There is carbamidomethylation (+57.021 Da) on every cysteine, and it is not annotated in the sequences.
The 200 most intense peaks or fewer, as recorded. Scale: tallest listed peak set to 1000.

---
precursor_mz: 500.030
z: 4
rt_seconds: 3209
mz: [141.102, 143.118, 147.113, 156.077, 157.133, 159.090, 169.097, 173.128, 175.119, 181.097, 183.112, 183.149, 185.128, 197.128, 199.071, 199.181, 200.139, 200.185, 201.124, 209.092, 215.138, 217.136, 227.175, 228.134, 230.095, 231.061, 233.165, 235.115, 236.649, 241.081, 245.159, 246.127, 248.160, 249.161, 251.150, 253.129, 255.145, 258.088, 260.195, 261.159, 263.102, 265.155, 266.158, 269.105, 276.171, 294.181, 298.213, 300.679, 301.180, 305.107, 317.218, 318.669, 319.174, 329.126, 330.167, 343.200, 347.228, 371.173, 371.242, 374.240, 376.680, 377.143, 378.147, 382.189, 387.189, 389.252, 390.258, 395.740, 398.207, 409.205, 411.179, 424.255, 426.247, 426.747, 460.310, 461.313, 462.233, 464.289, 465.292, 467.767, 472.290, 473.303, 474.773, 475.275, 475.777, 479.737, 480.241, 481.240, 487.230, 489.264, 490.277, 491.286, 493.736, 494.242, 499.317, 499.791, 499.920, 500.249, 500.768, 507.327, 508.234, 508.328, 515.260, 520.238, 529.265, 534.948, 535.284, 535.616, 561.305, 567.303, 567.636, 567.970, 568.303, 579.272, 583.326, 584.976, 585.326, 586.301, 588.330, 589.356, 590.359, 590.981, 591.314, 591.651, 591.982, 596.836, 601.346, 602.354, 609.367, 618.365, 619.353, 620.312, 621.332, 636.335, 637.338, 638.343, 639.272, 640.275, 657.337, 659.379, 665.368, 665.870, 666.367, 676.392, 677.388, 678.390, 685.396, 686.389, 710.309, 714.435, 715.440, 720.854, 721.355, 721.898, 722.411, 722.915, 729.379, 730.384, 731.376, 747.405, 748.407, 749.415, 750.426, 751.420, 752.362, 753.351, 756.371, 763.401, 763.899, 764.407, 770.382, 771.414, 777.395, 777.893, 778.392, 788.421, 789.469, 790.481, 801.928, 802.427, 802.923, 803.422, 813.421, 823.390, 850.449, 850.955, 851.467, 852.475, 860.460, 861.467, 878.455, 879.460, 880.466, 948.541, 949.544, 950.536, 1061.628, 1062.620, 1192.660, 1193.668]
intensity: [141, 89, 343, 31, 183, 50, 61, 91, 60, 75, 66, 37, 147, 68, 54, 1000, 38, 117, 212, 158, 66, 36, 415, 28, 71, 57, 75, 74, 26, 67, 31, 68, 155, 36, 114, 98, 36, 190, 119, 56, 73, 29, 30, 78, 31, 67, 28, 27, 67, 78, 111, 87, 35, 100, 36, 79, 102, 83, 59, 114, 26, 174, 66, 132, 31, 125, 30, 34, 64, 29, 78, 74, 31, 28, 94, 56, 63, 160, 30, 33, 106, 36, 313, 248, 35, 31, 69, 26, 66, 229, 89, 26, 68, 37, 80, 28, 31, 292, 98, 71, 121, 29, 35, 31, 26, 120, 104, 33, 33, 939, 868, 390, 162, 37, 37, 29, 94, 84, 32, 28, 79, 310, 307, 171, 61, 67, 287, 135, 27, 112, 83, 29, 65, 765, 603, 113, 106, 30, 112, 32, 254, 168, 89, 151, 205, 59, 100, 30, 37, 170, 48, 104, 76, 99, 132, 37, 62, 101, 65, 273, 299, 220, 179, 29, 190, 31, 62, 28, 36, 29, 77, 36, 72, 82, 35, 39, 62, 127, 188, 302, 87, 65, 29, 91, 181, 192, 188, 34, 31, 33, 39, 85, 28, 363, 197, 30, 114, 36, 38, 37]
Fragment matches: 147.113 y1+, 260.195 y2+, 317.218 y3+, 464.289 y4+, 601.346 y5+, 301.180 y5++, 201.124 y5+++, 714.435 y6+, 426.247 y7++, 948.541 y8+, 474.773 y8++, 1061.628 y9+, 1192.660 y10+, 596.836 y10++, 665.368 y11++, 721.898 y12++, 801.928 y13++, 534.948 y13+++, 850.449 y14++, 567.303 y14+++, 590.981 y15+++, 227.175 b2+, 298.213 b3+, 588.330 y10-NH3++, 860.460 b15-H2O++, 199.181 a2+, 666.367 p+++, 329.126 internal APC, 371.173 internal PCL, 382.189 internal LHM, 411.179 internal CLH, 508.234 internal PCLH, 639.272 internal PCLHM, 752.362 internal PCLHML, 200.185 a2+ M+1, 426.747 y7++ M+1, 465.292 y4+ M+1, 475.275 y8++ M+1, 475.777 y8++ M+2, 535.284 y13+++ M+1, 535.616 y13+++ M+2, 567.636 y14+++ M+1, 567.970 y14+++ M+2, 568.303 y14+++ M+3, 591.314 y15+++ M+1, 591.651 y15+++ M+2, 591.982 y15+++ M+3, 602.354 y5+ M+1, 640.275 internal PCLHM M+1, 665.870 y11++ M+1, 715.440 y6+ M+1, 802.427 y13++ M+1, 802.923 y13++ M+2, 803.422 y13++ M+3, 850.955 y14++ M+1, 949.544 y8+ M+1, 1193.668 y10+ M+1
Sequences that fit:
1. LLAPCLHMLPHLHFGLK - 0.99
Mods: only the fixed ones | Share of listed intensity explained: 48%
Probably co-isolated: KFLTQEIFDNLK/3 at m/z 499.28, with 276.171 b2+, 374.240 y3+, 389.252 b3+, 489.264 y4+, 618.365 b5+, 636.335 y5+, 747.405 b6+, 749.415 y6+

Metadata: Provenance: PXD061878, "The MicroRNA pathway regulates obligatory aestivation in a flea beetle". Sample: Psylliodes chrysocephalus. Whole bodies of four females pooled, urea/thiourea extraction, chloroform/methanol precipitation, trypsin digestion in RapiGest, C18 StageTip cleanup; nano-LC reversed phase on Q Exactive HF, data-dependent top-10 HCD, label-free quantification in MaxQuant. Experimental condition: material: whole body, adult females (pool of 4). The peptides result from digestion with trypsin. Fragmentation method: HCD.